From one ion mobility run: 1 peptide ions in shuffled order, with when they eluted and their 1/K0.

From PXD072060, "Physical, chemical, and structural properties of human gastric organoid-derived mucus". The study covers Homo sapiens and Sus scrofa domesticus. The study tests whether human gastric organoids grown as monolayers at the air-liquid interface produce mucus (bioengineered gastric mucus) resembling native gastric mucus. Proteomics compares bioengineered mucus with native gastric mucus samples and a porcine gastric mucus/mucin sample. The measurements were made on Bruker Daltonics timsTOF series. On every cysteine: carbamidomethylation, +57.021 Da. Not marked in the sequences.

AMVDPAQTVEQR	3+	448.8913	24.0	0.744